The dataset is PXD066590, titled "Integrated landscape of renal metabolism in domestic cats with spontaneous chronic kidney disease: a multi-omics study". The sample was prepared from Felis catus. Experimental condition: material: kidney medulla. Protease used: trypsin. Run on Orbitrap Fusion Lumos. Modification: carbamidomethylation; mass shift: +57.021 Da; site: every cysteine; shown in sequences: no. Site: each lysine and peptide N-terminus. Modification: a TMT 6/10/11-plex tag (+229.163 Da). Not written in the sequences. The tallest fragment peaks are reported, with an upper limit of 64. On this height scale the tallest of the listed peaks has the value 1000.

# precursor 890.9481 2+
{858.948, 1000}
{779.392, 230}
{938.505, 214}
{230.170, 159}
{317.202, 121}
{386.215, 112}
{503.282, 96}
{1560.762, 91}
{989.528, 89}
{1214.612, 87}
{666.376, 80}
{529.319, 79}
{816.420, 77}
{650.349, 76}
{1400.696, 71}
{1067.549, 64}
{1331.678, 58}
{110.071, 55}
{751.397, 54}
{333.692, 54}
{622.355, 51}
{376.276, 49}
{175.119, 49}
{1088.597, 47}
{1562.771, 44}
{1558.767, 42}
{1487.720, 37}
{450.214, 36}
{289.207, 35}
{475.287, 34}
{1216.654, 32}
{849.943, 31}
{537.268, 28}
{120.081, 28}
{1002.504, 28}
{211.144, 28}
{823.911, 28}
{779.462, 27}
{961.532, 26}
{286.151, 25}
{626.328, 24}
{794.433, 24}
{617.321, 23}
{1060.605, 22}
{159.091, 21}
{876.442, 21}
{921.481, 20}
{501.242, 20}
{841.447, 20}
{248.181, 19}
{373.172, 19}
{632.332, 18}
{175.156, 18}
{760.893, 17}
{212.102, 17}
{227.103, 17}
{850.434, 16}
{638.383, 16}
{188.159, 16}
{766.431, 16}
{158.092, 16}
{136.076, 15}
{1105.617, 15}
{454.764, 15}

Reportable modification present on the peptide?
Yes, modified as follows: oxidation on M10.

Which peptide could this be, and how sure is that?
{"SWFEPLVQDM(ox)QR": "99%"}

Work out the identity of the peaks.
y1 +R = 175.119; y3 +M(ox)Q = 450.214; y8 = 1002.504; b1 +S = 317.202; b2 +W = 503.282; b3 +F = 650.349; b4 +E = 779.392; b5 +P = 876.442; b6 +L = 989.528; b7 +V = 1088.597; b8 +Q = 1216.654; b9 +D = 1331.678; y1-NH3 = 158.092; y2-NH3 = 286.151; y3-CH4SO = 386.215; y4-CH4SO = 501.242; y7-CH4SO = 841.447; y8-CH4SO = 938.505; y9-CH4SO = 1067.549; y10-CH4SO = 1214.612; y11-CH4SO = 1400.696; a1 = 289.207; a2 = 475.287; a3 = 622.355; a4 = 751.397; a6 = 961.532; a7 = 1060.605; prec-CH4SO 2+ = 858.948; imm(F) = 120.081; imm(W) = 159.091; tag ion = 230.170

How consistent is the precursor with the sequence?
Error 0.0 ppm vs. calculated m/z 890.9481.

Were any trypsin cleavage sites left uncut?
None.

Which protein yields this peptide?
Apolipoprotein E (NOP53, A0ABI7Y5R7), residues 483 to 494.

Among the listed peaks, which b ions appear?
b1, b2, b3, b4, b5, b6, b7, b8 and b9.